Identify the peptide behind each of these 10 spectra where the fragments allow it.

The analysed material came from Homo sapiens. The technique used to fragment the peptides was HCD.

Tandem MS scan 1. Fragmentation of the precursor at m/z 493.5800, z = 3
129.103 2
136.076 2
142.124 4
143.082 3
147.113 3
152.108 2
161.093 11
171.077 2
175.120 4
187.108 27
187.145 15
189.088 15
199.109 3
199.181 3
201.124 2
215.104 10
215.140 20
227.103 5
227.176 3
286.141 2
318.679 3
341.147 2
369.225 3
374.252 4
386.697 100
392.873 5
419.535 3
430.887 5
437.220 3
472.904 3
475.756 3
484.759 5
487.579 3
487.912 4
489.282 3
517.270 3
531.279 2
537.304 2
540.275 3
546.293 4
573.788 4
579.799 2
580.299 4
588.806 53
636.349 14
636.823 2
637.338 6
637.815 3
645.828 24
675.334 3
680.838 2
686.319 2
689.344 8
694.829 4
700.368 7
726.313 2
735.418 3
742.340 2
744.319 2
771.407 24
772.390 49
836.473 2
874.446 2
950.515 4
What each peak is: 175.120 is y1 +R | 374.252 is y3 +AK | 489.282 is y4 +D | 636.349 is y5 +F | 318.679 is y5^2 | 735.418 is y6 +V | 836.473 is y7 +T | 950.515 is y8 +N | 475.756 is y8^2 | 540.275 is y9^2 +E | 588.806 is y10^2 +P | 392.873 is y10^3 | 645.828 is y11^2 +N | 430.887 is y11^3 | 689.344 is y12^2 +S | 189.088 is b2 +TS | 744.319 is b7 | 531.279 is y9-H2O^2 | 579.799 is y10-H2O^2 | 636.823 is y11-H2O^2 | 171.077 is b2-H2O | 726.313 is b7-H2O | 161.093 is a2 | 487.579 is precursor-H2O^3 | 341.147 is internal-NPE | 487.912 is precursor-H2O^3 13C
Proposed peptide: TSNPENTVFDAKR
ID confidence: 0.99
Observed mass: 1477.718 Da

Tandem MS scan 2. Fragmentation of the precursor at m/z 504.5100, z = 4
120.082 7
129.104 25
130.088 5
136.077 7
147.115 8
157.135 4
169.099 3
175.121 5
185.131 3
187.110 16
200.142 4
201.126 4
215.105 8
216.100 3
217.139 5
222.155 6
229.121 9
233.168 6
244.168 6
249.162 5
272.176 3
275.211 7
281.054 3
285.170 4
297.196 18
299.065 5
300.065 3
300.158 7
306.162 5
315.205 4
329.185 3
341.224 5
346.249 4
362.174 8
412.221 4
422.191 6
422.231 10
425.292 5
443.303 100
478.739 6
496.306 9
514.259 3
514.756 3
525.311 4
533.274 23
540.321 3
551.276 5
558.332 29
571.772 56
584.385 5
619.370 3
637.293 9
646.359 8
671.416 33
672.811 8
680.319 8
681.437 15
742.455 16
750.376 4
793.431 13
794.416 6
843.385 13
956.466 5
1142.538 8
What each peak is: 147.115 is y1 +K | 275.211 is y2 +K | 346.249 is y3 +A | 443.303 is y4 +P | 222.155 is y4^2 | 558.332 is y5 +D | 671.416 is y6 +L | 742.455 is y7 +A | 285.170 is b2 +RQ | 422.231 is b3 +H | 551.276 is b4 +E | 680.319 is b5 +E | 843.385 is b6 +Y | 956.466 is b7 +I | 478.739 is b7^2 | 514.259 is b8^2 +A | 1142.538 is b9 +D | 571.772 is b9^2 | 637.293 is b10^2 +M | 672.811 is b11^2 +A | 129.104 is y1-H2O | 130.088 is y1-NH3 | 425.292 is y4-H2O | 540.321 is y5-H2O | 157.135 is internal-IA-CO | 169.099 is internal-PA | 185.131 is internal-IA | 200.142 is internal-AK | 201.126 is internal-LD-CO | 229.121 is internal-LD | 297.196 is internal-PAK | 300.158 is internal-IAD | 136.077 is imm Y | 514.756 is b8^2 13C
Proposed peptide: RQHEEYIADMALDPAKK
ID confidence: 0.99
Observed mass: 2014.011 Da

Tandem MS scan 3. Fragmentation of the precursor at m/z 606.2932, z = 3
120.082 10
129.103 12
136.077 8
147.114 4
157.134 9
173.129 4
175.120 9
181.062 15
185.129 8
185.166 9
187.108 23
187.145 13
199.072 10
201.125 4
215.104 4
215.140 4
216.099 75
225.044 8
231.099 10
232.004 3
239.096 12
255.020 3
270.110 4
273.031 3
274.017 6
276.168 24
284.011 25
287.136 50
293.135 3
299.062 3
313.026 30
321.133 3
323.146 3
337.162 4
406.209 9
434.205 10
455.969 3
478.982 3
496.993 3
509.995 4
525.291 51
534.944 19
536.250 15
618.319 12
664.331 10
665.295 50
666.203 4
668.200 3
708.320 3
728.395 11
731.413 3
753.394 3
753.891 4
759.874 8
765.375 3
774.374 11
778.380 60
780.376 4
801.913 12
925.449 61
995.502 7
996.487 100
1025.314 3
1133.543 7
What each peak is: 175.120 is y1 +R | 276.168 is y2 +T | 536.250 is y4 +ME | 665.295 is y5 +E | 778.380 is y6 +I | 925.449 is y7 +F | 996.487 is y8 +A | 287.136 is internal-SQA | 434.205 is internal-SQAF | 120.082 is imm F
Proposed peptide: [+43.0058]-M[+15.9949]RMKSQAFIEMETR
ID confidence: 0.80
Runners-up: [+43.0058]-MRM[+15.9949]KSQAFIEMETR 0.20
Observed mass: 1815.858 Da

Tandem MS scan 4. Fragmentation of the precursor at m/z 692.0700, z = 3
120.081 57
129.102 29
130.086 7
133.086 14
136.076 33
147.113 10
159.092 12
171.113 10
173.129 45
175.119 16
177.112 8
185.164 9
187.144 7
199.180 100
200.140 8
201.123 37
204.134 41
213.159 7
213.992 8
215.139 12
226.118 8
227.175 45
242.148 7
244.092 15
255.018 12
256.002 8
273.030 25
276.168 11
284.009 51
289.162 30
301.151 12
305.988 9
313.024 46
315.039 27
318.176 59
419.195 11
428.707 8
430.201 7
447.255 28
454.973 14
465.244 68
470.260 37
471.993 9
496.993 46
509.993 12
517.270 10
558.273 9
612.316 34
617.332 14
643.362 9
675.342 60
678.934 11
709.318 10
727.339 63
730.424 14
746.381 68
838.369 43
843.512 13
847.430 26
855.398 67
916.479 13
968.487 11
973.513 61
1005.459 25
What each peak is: 147.113 is y1 +K | 204.134 is y2 +G | 318.176 is y3 +N | 465.244 is y4 +F | 612.316 is y5 +F | 727.339 is y6 +D | 855.398 is y7 +Q | 968.487 is y8 +L | 129.102 is y1-H2O | 130.086 is y1-NH3 | 301.151 is y3-NH3 | 838.369 is y7-NH3 | 419.195 is y7-H2O^2 | 470.260 is internal-LLQD | 120.081 is imm F
Proposed peptide: [+42.0106]-TRIPKVQKLLQDFFNGK
ID confidence: 0.85
Runners-up: TRIPKVQK[+42.0106]LLQDFFNGK 0.05
Observed mass: 2073.188 Da

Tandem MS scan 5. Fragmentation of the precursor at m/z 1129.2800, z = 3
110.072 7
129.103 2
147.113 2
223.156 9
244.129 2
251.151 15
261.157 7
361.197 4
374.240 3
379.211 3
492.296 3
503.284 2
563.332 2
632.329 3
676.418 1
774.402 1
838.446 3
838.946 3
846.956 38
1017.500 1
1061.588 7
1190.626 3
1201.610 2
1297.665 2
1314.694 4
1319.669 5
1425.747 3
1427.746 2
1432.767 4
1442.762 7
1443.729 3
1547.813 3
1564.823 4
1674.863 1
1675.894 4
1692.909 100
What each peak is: 147.113 is y1 +K | 261.157 is y2 +N | 374.240 is y3 +L | 503.284 is y4 +E | 632.329 is y5 +E | 1017.500 is y8 +RND | 1201.610 is y10 +AI | 1314.694 is y11 +L | 1442.762 is y12 +Q | 1692.909 is y14 +HL | 846.956 is y14^2 | 129.103 is y1-H2O | 244.129 is y2-NH3 | 1297.665 is y11-NH3 | 1425.747 is y12-NH3 | 1675.894 is y14-NH3 | 838.446 is y14-NH3^2 | 223.156 is internal-HL-CO | 251.151 is internal-HL | 379.211 is internal-HLQ | 492.296 is internal-HLQL | 110.072 is imm H | 838.946 is y14-NH3^2 13C
Proposed peptide: [+43.0058]-NASRDNKKTRIIPRHLQLAIRNDEELNK
ID confidence: 0.90
Observed mass: 3384.818 Da

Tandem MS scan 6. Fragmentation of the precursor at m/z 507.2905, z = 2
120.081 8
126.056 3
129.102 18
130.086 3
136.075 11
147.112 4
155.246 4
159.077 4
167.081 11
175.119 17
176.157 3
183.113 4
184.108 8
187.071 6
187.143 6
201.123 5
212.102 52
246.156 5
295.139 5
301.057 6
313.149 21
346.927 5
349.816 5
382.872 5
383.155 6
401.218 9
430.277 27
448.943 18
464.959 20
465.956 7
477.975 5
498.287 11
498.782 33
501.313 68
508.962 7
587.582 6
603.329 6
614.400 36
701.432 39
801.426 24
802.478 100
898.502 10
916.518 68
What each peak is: 175.119 is y1 +R | 246.156 is y2 +A | 430.277 is y4 +AL | 501.313 is y5 +A | 614.400 is y6 +L | 701.432 is y7 +S | 802.478 is y8 +T | 916.518 is y9 +N | 212.102 is b2 +PN | 313.149 is b3 +T | 898.502 is y9-H2O | 295.139 is b3-H2O | 383.155 is b4-NH3 | 184.108 is a2 | 498.287 is precursor-H2O^2 | 498.782 is precursor-NH3^2 | 183.113 is internal-SL-H2O | 201.123 is internal-SL
Proposed peptide: PNTSLAALAR
ID confidence: 0.99
Observed mass: 1012.566 Da

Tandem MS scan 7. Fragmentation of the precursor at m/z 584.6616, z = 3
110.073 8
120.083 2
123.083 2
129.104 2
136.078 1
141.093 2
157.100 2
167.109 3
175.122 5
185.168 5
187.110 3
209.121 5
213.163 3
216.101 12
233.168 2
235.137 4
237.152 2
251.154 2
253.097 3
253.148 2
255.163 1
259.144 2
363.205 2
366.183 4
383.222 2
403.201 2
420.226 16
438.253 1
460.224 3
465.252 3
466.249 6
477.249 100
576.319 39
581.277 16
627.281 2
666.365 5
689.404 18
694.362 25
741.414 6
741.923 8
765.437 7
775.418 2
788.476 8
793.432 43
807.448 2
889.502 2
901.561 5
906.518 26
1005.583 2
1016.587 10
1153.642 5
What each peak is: 175.122 is y1 +R | 363.205 is y3 +ST | 420.226 is y4 +G | 477.249 is y5 +G | 576.319 is y6 +V | 689.404 is y7 +L | 788.476 is y8 +V | 901.561 is y9 +I | 1016.587 is y10 +D | 1153.642 is y11 +H | 403.201 is y4-NH3 | 460.224 is y5-NH3 | 259.144 is a2 | 129.104 is internal-VG-CO | 157.100 is internal-VG | 185.168 is internal-IV-CO | 213.163 is internal-IV | 251.154 is internal-IH | 253.097 is internal-HD | 366.183 is internal-IHD | 465.252 is internal-HDIV | 110.073 is imm H
Proposed peptide: [+43.0058]-DKAKIHDIVLVGGSTR
ID confidence: 0.90
Observed mass: 1750.963 Da

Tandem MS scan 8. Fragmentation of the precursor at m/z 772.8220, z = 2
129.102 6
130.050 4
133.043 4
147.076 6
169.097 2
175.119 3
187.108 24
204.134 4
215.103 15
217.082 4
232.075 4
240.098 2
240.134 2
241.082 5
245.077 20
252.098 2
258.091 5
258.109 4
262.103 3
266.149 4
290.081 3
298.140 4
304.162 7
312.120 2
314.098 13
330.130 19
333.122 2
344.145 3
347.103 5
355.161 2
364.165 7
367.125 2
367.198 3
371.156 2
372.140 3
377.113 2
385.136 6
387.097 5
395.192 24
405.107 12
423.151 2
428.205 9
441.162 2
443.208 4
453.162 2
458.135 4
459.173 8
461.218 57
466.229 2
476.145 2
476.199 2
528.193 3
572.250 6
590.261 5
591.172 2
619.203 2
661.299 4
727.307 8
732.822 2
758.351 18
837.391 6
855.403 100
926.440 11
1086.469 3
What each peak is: 204.134 is y2 +GK | 364.165 is y3 +C[+57.0215] | 461.218 is y4 +P | 590.261 is y5 +E | 661.299 is y6 +A | 758.351 is y7 +P | 855.403 is y8 +P | 428.205 is y8^2 | 926.440 is y9 +A | 1086.469 is y10 +C[+57.0215] | 215.103 is b2 +DV | 330.130 is b3 +D | 459.173 is b4 +E | 619.203 is b5 +C[+57.0215] | 129.102 is y1-H2O | 443.208 is y4-H2O | 572.250 is y5-H2O | 837.391 is y8-H2O | 312.120 is b3-H2O | 441.162 is b4-H2O | 187.108 is a2 | 169.097 is internal-AP | 217.082 is internal-DE-CO | 232.075 is internal-C[+57.0215]A | 245.077 is internal-DE | 258.091 is internal-PC[+57.0215] | 266.149 is internal-APP | 290.081 is internal-EC[+57.0215] | 298.140 is internal-PAE | 344.145 is internal-VDE | 387.097 is internal-DEC[+57.0215]-H2O | 395.192 is internal-PPAE | 405.107 is internal-DEC[+57.0215] | 476.145 is internal-DEC[+57.0215]A | 133.043 is imm C(cam)
Proposed peptide: DVDEC[+57.0215]APPAEPC[+57.0215]GK
ID confidence: 0.99
Observed mass: 1543.629 Da

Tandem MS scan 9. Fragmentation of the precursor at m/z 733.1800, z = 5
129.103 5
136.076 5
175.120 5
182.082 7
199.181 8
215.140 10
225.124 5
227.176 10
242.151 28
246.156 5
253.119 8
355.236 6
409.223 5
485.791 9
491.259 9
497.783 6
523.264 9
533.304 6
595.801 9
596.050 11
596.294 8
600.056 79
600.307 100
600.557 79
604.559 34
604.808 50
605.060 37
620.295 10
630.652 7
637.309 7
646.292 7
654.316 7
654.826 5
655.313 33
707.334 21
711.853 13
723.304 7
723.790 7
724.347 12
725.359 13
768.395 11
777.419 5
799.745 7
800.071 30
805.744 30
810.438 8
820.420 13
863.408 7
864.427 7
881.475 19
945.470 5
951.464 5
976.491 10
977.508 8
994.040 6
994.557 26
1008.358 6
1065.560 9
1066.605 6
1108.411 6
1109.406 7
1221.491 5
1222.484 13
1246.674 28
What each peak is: 175.120 is y1 +R | 246.156 is y2 +A | 409.223 is y3 +Y | 523.264 is y4 +N | 637.309 is y5 +N | 655.313 is y12^2 | 711.853 is y13^2 +I | 768.395 is y14^2 +L | 945.470 is y17^2 +PEQ | 630.652 is y17^3 | 725.359 is y19^3 +FH | 805.744 is y21^3 +QL | 1246.674 is b11 | 136.076 is imm Y
Proposed peptide: VVDEVRAGTYRQLFHPEQLITGKEDAANNYAR at M+1
ID confidence: 0.90
Observed mass: 3660.864 Da (M+1 peak)

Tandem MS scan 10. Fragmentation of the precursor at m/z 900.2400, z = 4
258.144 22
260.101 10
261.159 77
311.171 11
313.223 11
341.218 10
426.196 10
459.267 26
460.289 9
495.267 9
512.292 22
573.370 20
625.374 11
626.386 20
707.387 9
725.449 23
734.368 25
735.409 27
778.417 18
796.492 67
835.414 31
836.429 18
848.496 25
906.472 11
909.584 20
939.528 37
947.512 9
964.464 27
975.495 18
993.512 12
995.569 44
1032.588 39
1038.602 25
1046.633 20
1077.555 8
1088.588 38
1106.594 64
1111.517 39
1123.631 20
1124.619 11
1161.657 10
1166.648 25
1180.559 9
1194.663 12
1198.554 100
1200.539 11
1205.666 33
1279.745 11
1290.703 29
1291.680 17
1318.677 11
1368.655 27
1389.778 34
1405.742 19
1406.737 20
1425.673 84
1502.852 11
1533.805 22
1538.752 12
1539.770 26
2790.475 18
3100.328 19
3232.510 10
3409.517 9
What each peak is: 734.368 is y6 | 835.414 is y7 +T | 964.464 is y8 +E | 1111.517 is y9 +F | 1198.554 is y10 +S | 1368.655 is y12 +GL | 1425.673 is y13 +G | 1538.752 is y14 +I | 1180.559 is y10-H2O | 1106.594 is y19-H2O^2 | 258.144 is a2 | 341.218 is internal-IGGL
Proposed peptide: [+43.0058]-LERKKREKEQFRKLFIGGLSFETTEESLR
ID confidence: 0.90
Observed mass: 3596.931 Da